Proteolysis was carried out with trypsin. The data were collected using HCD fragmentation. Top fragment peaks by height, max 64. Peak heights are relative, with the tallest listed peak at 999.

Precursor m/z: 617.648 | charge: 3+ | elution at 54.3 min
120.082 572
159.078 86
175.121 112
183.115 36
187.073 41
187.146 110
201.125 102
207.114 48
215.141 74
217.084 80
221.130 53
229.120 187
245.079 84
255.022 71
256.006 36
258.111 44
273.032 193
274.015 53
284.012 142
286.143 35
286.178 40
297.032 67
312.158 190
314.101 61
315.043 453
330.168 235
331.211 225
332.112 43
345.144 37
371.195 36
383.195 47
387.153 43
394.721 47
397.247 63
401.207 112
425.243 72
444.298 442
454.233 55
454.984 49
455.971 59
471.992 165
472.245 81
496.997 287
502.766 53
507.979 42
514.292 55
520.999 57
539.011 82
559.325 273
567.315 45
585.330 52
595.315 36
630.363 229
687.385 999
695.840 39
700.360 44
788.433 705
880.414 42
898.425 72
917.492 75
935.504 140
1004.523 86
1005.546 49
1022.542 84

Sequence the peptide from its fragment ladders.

The precursor m/z of 617.648 at charge 3+ translates to a neutral mass of 1849.922 Da.

Reading from the C-terminal end, the y series starts at water plus a proton (19.018):
y1 175.121: +156.103 = R
y ion 331.211: +156.090 = a gap that may be R, or G + V (this step gives no order)
y ion 444.298: +113.087 = L/I
y ion 559.325: +115.027 = D
y ion 630.363: +71.038 = A
y ion 687.385: +57.022 = G
y ion 788.433: +101.048 = T
y ion 935.504: +147.071 = F
y ion 1022.542: +87.038 = S
The whole peptide (MH+) lies 828.39 above the last y ion, matching residues not identified by this step

Starting from a proton (1.007), the b series reads from the N-terminus:
b2 229.120: +228.113 = a gap that may be D + L/I, or E + V, or M + P (this step gives no order)
b3 330.168: +101.048 = T
b5 514.292: +184.124 = a gap that may be A + L/I (this step gives no order)
b6 585.330: +71.038 = A
b7 700.360: +115.030 = D

Across the two ladders, b 700.360 to the complement of y 1022.542: 129.03 = E

Partial sequence: <228.113>T<184.124>ADESFTGADL<156.090>R. Read L as L or I.

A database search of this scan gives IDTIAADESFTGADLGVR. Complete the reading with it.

ID weighs 228.111, for the gap of 228.113.
IA weighs 184.121, for the gap of 184.124.
GV weighs 156.090, for the gap of 156.090.
The peptide's calculated mass is 1849.906 Da.

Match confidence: secure, 99%
Fragment ions:
imm(F) 120.082
TG internal 159.078
y1 175.121
AD internal 187.073
TI-CO internal 187.146
a2 201.125
TI internal 215.141
DT internal 217.084
b2 229.120
DE internal 245.079
AAD internal 258.111
DLG internal 286.143
TIA internal 286.178
b3-H2O 312.158
DES-H2O internal 314.101
b3 330.168
y3 331.211
DES internal 332.112
TGAD internal 345.144
IAAD internal 371.195
AADE internal 387.153
y8^2 394.721
DTIA internal 401.207
b4-H2O 425.243
y4 444.298
y10-H2O^2 502.766
b5 514.292
y5 559.325
b6-H2O 567.315
b6 585.330
y6 630.363
y7 687.385
y14-H2O^2 695.840
b7 700.360
y8 788.433
b9-H2O 898.425
y9-H2O 917.492
y9 935.504
y10-H2O 1004.523
y10 1022.542